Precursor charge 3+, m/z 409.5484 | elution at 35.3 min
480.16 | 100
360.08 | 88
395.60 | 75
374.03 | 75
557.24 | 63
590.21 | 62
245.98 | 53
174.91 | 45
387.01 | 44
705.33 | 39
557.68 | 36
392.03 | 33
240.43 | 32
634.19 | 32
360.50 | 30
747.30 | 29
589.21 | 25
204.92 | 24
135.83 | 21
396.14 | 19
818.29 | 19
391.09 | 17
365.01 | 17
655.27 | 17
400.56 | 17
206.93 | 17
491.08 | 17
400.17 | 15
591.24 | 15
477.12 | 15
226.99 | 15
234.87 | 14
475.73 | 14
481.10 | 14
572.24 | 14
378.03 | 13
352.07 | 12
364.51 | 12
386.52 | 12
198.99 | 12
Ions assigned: 174.91 y1 +R, 245.98 y2 +A, 480.16 y4 +AY, 475.73 y8++, 557.24 y9++ +Y, 634.19 b5, 747.30 b6 +L, 374.03 b6++, 818.29 b7 +A, 491.08 b8++ +Y, 391.09 y3-H2O, 396.14 b3-H2O, 400.56 b7-H2O++, 135.83 imm(Y), 481.10 y4 M+1
Match: LYHYGLAYAR 99%
Calculated mass: 1225.6244 Da; Bonds covered: 7 of 9; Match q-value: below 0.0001; Precursor neutral mass: 1225.623 Da; Stretches of unproven order: H3-G5

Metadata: The sample was prepared from Rhizobium cf. leguminosarum. The sample: material: whole cell lysate; treatment: sulfoquinovose. Digestion enzyme: trypsin. Acquisition: CID on LTQ Orbitrap Elite. Expect fragment mass errors of up to 0.5 m/z.